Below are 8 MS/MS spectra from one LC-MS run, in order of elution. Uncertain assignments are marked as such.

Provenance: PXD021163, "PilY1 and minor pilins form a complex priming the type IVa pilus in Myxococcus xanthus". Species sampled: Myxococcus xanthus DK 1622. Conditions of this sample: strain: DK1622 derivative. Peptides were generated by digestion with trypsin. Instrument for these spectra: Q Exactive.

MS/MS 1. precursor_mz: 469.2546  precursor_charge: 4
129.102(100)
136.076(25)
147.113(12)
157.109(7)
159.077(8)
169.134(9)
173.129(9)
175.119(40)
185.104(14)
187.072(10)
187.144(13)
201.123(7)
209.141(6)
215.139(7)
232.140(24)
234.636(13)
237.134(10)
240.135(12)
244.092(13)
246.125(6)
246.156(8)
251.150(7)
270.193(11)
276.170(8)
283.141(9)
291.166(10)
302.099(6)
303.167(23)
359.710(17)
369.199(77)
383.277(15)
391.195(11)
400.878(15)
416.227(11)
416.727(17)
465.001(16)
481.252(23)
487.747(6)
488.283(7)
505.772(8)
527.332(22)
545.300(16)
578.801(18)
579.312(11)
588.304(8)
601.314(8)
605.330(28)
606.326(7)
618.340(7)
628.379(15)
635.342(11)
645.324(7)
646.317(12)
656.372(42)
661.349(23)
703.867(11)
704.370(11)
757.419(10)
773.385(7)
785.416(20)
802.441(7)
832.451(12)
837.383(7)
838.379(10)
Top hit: RILSGEEKNEIHVHGR (prob. 98%)
Modifications: none | Chemical formula: C79H132N28O25 | Residues whose order the peaks leave open: R1-I2, S4-G5, N9-E10
Peak assignments:
129.102(100) (unknown)
136.076(25) (unknown)
147.113(12) (unknown)
157.109(7) (y1-H2O+)
159.077(8) (GE-CO internal)
169.134(9) (unknown)
173.129(9) (LS-CO internal)
175.119(40) (y1+)
185.104(14) (y3++)
187.072(10) (GE internal)
187.144(13) (unknown)
201.123(7) (LS internal)
209.141(6) (HV-CO internal)
215.139(7) (unknown)
232.140(24) (y2+)
234.636(13) (y4++)
237.134(10) (HV internal)
240.135(12) (unknown)
244.092(13) (NE internal)
246.125(6) (unknown)
246.156(8) (unknown)
251.150(7) (IH internal)
270.193(11) (b2+)
276.170(8) (unknown)
283.141(9) (unknown)
291.166(10) (unknown)
302.099(6) (unknown)
303.167(23) (y5++)
359.710(17) (y6++)
369.199(77) (y3+)
383.277(15) (b3+)
391.195(11) (unknown)
400.878(15) (unknown)
416.227(11) (unknown)
416.727(17) (unknown)
465.001(16) (parent-NH3++++)
481.252(23) (y8++)
487.747(6) (unknown)
488.283(7) (unknown)
505.772(8) (b9-NH3++)
527.332(22) (b5+)
545.300(16) (y9++)
578.801(18) (b10++)
579.312(11) (unknown)
588.304(8) (y5-NH3+)
601.314(8) (unknown)
605.330(28) (y5+)
606.326(7) (unknown)
618.340(7) (unknown)
628.379(15) (a6+)
635.342(11) (b11++)
645.324(7) (unknown)
646.317(12) (unknown)
656.372(42) (b6+)
661.349(23) (unknown)
703.867(11) (b12++)
704.370(11) (b12++ iso1)
757.419(10) (a7+)
773.385(7) (unknown)
785.416(20) (b7+)
802.441(7) (unknown)
832.451(12) (unknown)
837.383(7) (unknown)
838.379(10) (unknown)

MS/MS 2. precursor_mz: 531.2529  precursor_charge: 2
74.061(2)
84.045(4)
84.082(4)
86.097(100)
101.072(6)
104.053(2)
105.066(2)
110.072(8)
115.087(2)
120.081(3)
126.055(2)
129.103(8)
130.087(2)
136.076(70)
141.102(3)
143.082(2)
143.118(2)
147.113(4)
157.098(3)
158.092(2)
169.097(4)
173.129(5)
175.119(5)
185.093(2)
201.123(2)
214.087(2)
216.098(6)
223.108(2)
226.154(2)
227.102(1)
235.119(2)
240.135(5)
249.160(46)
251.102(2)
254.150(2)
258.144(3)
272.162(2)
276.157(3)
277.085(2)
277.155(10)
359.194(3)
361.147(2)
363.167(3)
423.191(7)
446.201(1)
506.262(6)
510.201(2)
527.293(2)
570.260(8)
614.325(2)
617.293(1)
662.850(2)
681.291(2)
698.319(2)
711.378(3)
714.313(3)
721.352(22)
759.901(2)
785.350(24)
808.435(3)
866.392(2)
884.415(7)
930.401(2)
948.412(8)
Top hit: IYSQFM[+15.9949]EK (prob. 99%)
Modifications: oxidation on M6 | Chemical formula: C48H72N10O15S | Residues whose order the peaks leave open: none
Peak assignments:
74.061(2) (unknown)
84.045(4) (imm E-H2O)
84.082(4) (imm K-NH3)
86.097(100) (imm L/I)
101.072(6) (imm Q)
104.053(2) (imm M)
105.066(2) (unknown)
110.072(8) (unknown)
115.087(2) (unknown)
120.081(3) (imm F)
126.055(2) (unknown)
129.103(8) (y1-H2O+)
130.087(2) (y1-NH3+)
136.076(70) (imm Y)
141.102(3) (unknown)
143.082(2) (unknown)
143.118(2) (unknown)
147.113(4) (y1+)
157.098(3) (unknown)
158.092(2) (unknown)
169.097(4) (unknown)
173.129(5) (unknown)
175.119(5) (unknown)
185.093(2) (unknown)
201.123(2) (unknown)
214.087(2) (unknown)
216.098(6) (SQ internal)
223.108(2) (YS-CO internal)
226.154(2) (unknown)
227.102(1) (unknown)
235.119(2) (unknown)
240.135(5) (unknown)
249.160(46) (a2+)
251.102(2) (YS internal)
254.150(2) (unknown)
258.144(3) (y2-H2O+)
272.162(2) (unknown)
276.157(3) (y2+)
277.085(2) (M[+15.9949]E internal)
277.155(10) (b2+)
359.194(3) (y3-CH4SO+)
361.147(2) (unknown)
363.167(3) (SQF internal)
423.191(7) (y3+)
446.201(1) (unknown)
506.262(6) (y4-CH4SO+)
510.201(2) (SQFM[+15.9949] internal)
527.293(2) (unknown)
570.260(8) (y4+)
614.325(2) (unknown)
617.293(1) (unknown)
662.850(2) (unknown)
681.291(2) (y5-NH3+)
698.319(2) (y5+)
711.378(3) (unknown)
714.313(3) (unknown)
721.352(22) (y6-CH4SO+)
759.901(2) (unknown)
785.350(24) (y6+)
808.435(3) (unknown)
866.392(2) (unknown)
884.415(7) (y7-CH4SO+)
930.401(2) (y7-H2O+)
948.412(8) (y7+)

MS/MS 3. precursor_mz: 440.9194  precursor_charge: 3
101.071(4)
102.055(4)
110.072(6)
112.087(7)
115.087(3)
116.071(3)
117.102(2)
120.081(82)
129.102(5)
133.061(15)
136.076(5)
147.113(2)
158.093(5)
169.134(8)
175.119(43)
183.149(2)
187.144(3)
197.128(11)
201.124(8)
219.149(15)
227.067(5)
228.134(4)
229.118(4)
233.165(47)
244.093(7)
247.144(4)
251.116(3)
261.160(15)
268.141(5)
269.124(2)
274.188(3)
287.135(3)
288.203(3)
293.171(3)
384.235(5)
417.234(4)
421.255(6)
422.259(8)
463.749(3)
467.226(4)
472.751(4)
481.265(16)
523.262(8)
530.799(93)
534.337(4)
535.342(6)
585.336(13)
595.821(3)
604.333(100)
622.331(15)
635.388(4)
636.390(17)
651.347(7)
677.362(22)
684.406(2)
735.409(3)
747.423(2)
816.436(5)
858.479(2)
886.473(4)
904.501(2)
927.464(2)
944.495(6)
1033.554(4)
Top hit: IFVQRPLYER (prob. 99%)
Modifications: none | Chemical formula: C62H97N17O15 | Residues whose order the peaks leave open: P6-L7, Y8-E9
Peak assignments:
101.071(4) (imm Q)
102.055(4) (imm E)
110.072(6) (unknown)
112.087(7) (imm R-NH3)
115.087(3) (unknown)
116.071(3) (unknown)
117.102(2) (unknown)
120.081(82) (imm F)
129.102(5) (unknown)
133.061(15) (unknown)
136.076(5) (imm Y)
147.113(2) (unknown)
158.093(5) (y1-NH3+)
169.134(8) (unknown)
175.119(43) (y1+)
183.149(2) (unknown)
187.144(3) (unknown)
197.128(11) (unknown)
201.124(8) (unknown)
219.149(15) (FV-CO internal)
227.067(5) (unknown)
228.134(4) (VQ internal)
229.118(4) (unknown)
233.165(47) (a2+)
244.093(7) (unknown)
247.144(4) (FV internal)
251.116(3) (unknown)
261.160(15) (b2+)
268.141(5) (unknown)
269.124(2) (unknown)
274.188(3) (unknown)
287.135(3) (y2-NH3+)
288.203(3) (unknown)
293.171(3) (unknown)
384.235(5) (VQR internal)
417.234(4) (y6++)
421.255(6) (unknown)
422.259(8) (unknown)
463.749(3) (unknown)
467.226(4) (y3+)
472.751(4) (y7-NH3++)
481.265(16) (y7++)
523.262(8) (unknown)
530.799(93) (y8++)
534.337(4) (unknown)
535.342(6) (unknown)
585.336(13) (unknown)
595.821(3) (y9-NH3++)
604.333(100) (y9++)
622.331(15) (unknown)
635.388(4) (unknown)
636.390(17) (unknown)
651.347(7) (unknown)
677.362(22) (y5+)
684.406(2) (unknown)
735.409(3) (unknown)
747.423(2) (unknown)
816.436(5) (y6-NH3+)
858.479(2) (unknown)
886.473(4) (unknown)
904.501(2) (unknown)
927.464(2) (unknown)
944.495(6) (y7-NH3+)
1033.554(4) (unknown)

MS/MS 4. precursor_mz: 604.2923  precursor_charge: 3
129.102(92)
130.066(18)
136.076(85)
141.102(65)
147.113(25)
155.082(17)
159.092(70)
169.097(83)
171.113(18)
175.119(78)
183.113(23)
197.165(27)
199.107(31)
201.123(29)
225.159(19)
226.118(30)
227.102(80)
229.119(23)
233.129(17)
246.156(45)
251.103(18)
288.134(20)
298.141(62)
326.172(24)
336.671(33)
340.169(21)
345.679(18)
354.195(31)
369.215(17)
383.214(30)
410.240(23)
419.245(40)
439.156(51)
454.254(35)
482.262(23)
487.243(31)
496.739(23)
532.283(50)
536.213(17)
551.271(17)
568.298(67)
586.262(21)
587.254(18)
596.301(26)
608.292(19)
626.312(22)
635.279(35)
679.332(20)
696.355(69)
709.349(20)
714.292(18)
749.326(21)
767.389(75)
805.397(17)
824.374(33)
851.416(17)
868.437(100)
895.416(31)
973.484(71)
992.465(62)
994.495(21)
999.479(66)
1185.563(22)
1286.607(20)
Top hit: APEVQTWMTAQNAHAR (prob. 99%)
Modifications: none | Chemical formula: C77H119N25O24S | Residues whose order the peaks leave open: A1-P2, V4-Q5
Peak assignments:
129.102(92) (unknown)
130.066(18) (unknown)
136.076(85) (unknown)
141.102(65) (a2+)
147.113(25) (unknown)
155.082(17) (unknown)
159.092(70) (imm W)
169.097(83) (b2+)
171.113(18) (unknown)
175.119(78) (y1+)
183.113(23) (unknown)
197.165(27) (unknown)
199.107(31) (PE-CO internal)
201.123(29) (EV-CO internal)
225.159(19) (unknown)
226.118(30) (unknown)
227.102(80) (PE internal)
229.119(23) (EV internal)
233.129(17) (unknown)
246.156(45) (y2+)
251.103(18) (unknown)
288.134(20) (TW internal)
298.141(62) (b3+)
326.172(24) (PEV internal)
336.671(33) (unknown)
340.169(21) (y6-NH3++)
345.679(18) (unknown)
354.195(31) (unknown)
369.215(17) (unknown)
383.214(30) (y3+)
410.240(23) (unknown)
419.245(40) (unknown)
439.156(51) (unknown)
454.254(35) (y4+)
482.262(23) (unknown)
487.243(31) (unknown)
496.739(23) (unknown)
532.283(50) (unknown)
536.213(17) (unknown)
551.271(17) (y5-NH3+)
568.298(67) (y5+)
586.262(21) (unknown)
587.254(18) (unknown)
596.301(26) (unknown)
608.292(19) (unknown)
626.312(22) (b6+)
635.279(35) (unknown)
679.332(20) (y6-NH3+)
696.355(69) (y6+)
709.349(20) (unknown)
714.292(18) (unknown)
749.326(21) (unknown)
767.389(75) (y7+)
805.397(17) (unknown)
824.374(33) (unknown)
851.416(17) (y8-NH3+)
868.437(100) (y8+)
895.416(31) (unknown)
973.484(71) (unknown)
992.465(62) (unknown)
994.495(21) (unknown)
999.479(66) (y9+)
1185.563(22) (y10+)
1286.607(20) (y11+)

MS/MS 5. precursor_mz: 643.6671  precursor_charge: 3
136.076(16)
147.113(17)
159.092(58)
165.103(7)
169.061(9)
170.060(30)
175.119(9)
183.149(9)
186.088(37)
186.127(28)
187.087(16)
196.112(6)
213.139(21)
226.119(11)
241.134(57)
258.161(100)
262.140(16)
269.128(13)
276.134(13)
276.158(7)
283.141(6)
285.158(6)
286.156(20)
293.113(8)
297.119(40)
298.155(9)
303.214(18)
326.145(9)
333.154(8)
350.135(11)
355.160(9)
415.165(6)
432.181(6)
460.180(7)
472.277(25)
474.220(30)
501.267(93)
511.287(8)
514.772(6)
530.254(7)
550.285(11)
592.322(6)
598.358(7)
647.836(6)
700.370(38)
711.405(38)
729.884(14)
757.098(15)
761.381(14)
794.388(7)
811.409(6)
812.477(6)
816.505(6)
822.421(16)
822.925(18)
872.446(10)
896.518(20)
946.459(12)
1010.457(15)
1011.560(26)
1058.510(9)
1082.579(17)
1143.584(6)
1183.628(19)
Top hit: WVGQFQTADGKPIPQEK (prob. 99%)
Modifications: none | Chemical formula: C88H133N23O26 | Residues whose order the peaks leave open: W1-V2, G3-Q4, F5-Q6, G10-K11, P12-I13, P14-Q15
Peak assignments:
136.076(16) (unknown)
147.113(17) (y1+)
159.092(58) (imm W)
165.103(7) (unknown)
169.061(9) (unknown)
170.060(30) (unknown)
175.119(9) (unknown)
183.149(9) (unknown)
186.088(37) (unknown)
186.127(28) (unknown)
187.087(16) (unknown)
196.112(6) (unknown)
213.139(21) (unknown)
226.119(11) (unknown)
241.134(57) (unknown)
258.161(100) (a2+)
262.140(16) (unknown)
269.128(13) (unknown)
276.134(13) (unknown)
276.158(7) (y2+)
283.141(6) (unknown)
285.158(6) (VGQ internal)
286.156(20) (b2+)
293.113(8) (unknown)
297.119(40) (unknown)
298.155(9) (unknown)
303.214(18) (unknown)
326.145(9) (unknown)
333.154(8) (GQF internal)
350.135(11) (unknown)
355.160(9) (PQE internal)
415.165(6) (unknown)
432.181(6) (unknown)
460.180(7) (unknown)
472.277(25) (unknown)
474.220(30) (unknown)
501.267(93) (y4+)
511.287(8) (unknown)
514.772(6) (unknown)
530.254(7) (unknown)
550.285(11) (unknown)
592.322(6) (y11++)
598.358(7) (unknown)
647.836(6) (y12-NH3++)
700.370(38) (unknown)
711.405(38) (y6+)
729.884(14) (y13++)
757.098(15) (unknown)
761.381(14) (unknown)
794.388(7) (unknown)
811.409(6) (unknown)
812.477(6) (unknown)
816.505(6) (unknown)
822.421(16) (y15++)
822.925(18) (y15++ iso1)
872.446(10) (unknown)
896.518(20) (y8+)
946.459(12) (unknown)
1010.457(15) (unknown)
1011.560(26) (y9+)
1058.510(9) (unknown)
1082.579(17) (y10+)
1143.584(6) (unknown)
1183.628(19) (y11+)

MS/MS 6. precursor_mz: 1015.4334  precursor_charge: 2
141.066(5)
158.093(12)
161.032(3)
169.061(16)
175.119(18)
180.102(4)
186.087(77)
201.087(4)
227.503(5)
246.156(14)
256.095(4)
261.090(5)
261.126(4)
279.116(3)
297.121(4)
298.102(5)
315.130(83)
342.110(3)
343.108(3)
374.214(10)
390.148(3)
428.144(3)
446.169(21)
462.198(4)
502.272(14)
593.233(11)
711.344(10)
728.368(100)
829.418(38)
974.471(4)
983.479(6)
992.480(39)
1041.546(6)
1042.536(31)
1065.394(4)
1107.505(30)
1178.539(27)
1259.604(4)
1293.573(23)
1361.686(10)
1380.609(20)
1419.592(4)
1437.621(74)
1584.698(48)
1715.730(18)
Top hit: NAEMFGSDADYTPEQQAR (prob. 99%)
Modifications: none | Chemical formula: C84H124N24O33S | Residues whose order the peaks leave open: N1-A2, P13-E14
Peak assignments:
141.066(5) (unknown)
158.093(12) (a2+)
161.032(3) (unknown)
169.061(16) (b2-NH3+)
175.119(18) (y1+)
180.102(4) (unknown)
186.087(77) (b2+)
201.087(4) (AE internal)
227.503(5) (unknown)
246.156(14) (y2+)
256.095(4) (unknown)
261.090(5) (EM internal)
261.126(4) (unknown)
279.116(3) (MF internal)
297.121(4) (b3-H2O+)
298.102(5) (b3-NH3+)
315.130(83) (b3+)
342.110(3) (unknown)
343.108(3) (unknown)
374.214(10) (y3+)
390.148(3) (unknown)
428.144(3) (unknown)
446.169(21) (b4+)
462.198(4) (unknown)
502.272(14) (y4+)
593.233(11) (b5+)
711.344(10) (y6-NH3+)
728.368(100) (y6+)
829.418(38) (y7+)
974.471(4) (y8-H2O+)
983.479(6) (unknown)
992.480(39) (y8+)
1041.546(6) (unknown)
1042.536(31) (unknown)
1065.394(4) (unknown)
1107.505(30) (y9+)
1178.539(27) (y10+)
1259.604(4) (unknown)
1293.573(23) (y11+)
1361.686(10) (unknown)
1380.609(20) (y12+)
1419.592(4) (unknown)
1437.621(74) (y13+)
1584.698(48) (y14+)
1715.730(18) (y15+)

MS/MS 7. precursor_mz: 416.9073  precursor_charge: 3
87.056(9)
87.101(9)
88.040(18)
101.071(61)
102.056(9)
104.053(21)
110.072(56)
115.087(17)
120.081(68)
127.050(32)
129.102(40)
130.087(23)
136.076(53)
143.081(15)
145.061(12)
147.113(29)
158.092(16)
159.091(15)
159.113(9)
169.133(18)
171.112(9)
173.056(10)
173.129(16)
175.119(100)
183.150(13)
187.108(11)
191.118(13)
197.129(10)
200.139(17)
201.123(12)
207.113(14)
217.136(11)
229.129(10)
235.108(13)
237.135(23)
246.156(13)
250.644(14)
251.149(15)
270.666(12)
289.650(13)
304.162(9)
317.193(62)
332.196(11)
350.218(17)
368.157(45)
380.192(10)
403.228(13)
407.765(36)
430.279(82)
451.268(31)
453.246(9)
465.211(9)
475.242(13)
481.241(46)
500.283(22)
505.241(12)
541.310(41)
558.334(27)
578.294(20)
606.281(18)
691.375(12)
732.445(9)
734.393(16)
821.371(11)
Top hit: TEHLPLQLAAR (prob. 99%)
Modifications: none | Chemical formula: C55H93N17O16 | Residues whose order the peaks leave open: T1-H3
Peak assignments:
87.056(9) (unknown)
87.101(9) (unknown)
88.040(18) (unknown)
101.071(61) (imm Q)
102.056(9) (imm E)
104.053(21) (unknown)
110.072(56) (imm H)
115.087(17) (unknown)
120.081(68) (unknown)
127.050(32) (unknown)
129.102(40) (unknown)
130.087(23) (unknown)
136.076(53) (unknown)
143.081(15) (unknown)
145.061(12) (unknown)
147.113(29) (unknown)
158.092(16) (y1-NH3+)
159.091(15) (unknown)
159.113(9) (unknown)
169.133(18) (unknown)
171.112(9) (unknown)
173.056(10) (unknown)
173.129(16) (unknown)
175.119(100) (y1+)
183.150(13) (unknown)
187.108(11) (unknown)
191.118(13) (unknown)
197.129(10) (unknown)
200.139(17) (unknown)
201.123(12) (unknown)
207.113(14) (unknown)
217.136(11) (unknown)
229.129(10) (y2-NH3+)
235.108(13) (unknown)
237.135(23) (unknown)
246.156(13) (y2+)
250.644(14) (unknown)
251.149(15) (unknown)
270.666(12) (unknown)
289.650(13) (b5++)
304.162(9) (unknown)
317.193(62) (y3+)
332.196(11) (unknown)
350.218(17) (unknown)
368.157(45) (b3+)
380.192(10) (EHL internal)
403.228(13) (unknown)
407.765(36) (unknown)
430.279(82) (y4+)
451.268(31) (unknown)
453.246(9) (a4+)
465.211(9) (unknown)
475.242(13) (unknown)
481.241(46) (b4+)
500.283(22) (unknown)
505.241(12) (unknown)
541.310(41) (y5-NH3+)
558.334(27) (y5+)
578.294(20) (b5+)
606.281(18) (unknown)
691.375(12) (b6+)
732.445(9) (unknown)
734.393(16) (unknown)
821.371(11) (unknown)

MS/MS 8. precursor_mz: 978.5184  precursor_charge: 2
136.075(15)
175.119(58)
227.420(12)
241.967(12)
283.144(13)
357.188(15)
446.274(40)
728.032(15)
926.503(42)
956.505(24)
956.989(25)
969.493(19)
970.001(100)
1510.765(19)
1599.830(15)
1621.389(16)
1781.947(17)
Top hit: RAEAVLTGQPWTAETVAR (prob. 60%); or another sequence or form (prob. 40%)
Peak assignments:
136.075(15) (unknown)
175.119(58) (y1+)
227.420(12) (unknown)
241.967(12) (unknown)
283.144(13) (unknown)
357.188(15) (b3+)
446.274(40) (y4+)
728.032(15) (unknown)
926.503(42) (b9+)
956.505(24) (unknown)
956.989(25) (unknown)
969.493(19) (unknown)
970.001(100) (parent-NH3++)
1510.765(19) (b14+)
1599.830(15) (y15+)
1621.389(16) (unknown)
1781.947(17) (b17+)